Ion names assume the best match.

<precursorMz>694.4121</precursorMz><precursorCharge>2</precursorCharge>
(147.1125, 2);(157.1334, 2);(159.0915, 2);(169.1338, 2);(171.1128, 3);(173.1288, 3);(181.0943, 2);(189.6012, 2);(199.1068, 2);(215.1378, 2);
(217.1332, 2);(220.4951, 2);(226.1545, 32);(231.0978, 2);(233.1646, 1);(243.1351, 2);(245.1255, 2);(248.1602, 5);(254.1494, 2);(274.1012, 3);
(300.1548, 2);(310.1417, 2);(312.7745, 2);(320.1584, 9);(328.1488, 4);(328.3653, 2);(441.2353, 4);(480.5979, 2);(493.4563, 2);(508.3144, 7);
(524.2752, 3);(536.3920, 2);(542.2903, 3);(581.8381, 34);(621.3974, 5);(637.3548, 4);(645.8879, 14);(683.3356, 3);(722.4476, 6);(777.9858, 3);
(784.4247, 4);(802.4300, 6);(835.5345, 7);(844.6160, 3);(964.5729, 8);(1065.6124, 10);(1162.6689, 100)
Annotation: 147.1125 [y1 +K], 248.1602 [y2 +T], 508.3144 [y4 +FL], 621.3974 [y5 +L], 722.4476 [y6 +T], 835.5345 [y7 +L], 964.5729 [y8 +E], 1065.6124 [y9 +T], 1162.6689 [y10 +P], 581.8381 [y10(2+)], 645.8879 [y11(2+) +K], 226.1545 [b2 +PK], 171.1128 [internal-PT-CO], 199.1068 [internal-PT], 215.1378 [internal-LT], 231.0978 [internal-TE], 243.1351 [internal-EL], 310.1417 [internal-PTE-H2O], 328.1488 [internal-PTE], 441.2353 [internal-PTEL]
Hits:
  PKPTELTLFLTK	99%
Mods: none
Chemical formula: C66H110N14O18
Monoisotopic mass: 1386.8123 Da
Precursor error: -1.9 ppm
Explained intensity: 77%
Bond coverage: 10 of 11

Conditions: Source species: Arabidopsis thaliana. Recorded for this sample: strain: PSB-D; material: cell suspension culture. Protease for the digest: trypsin. Acquired on Q Exactive.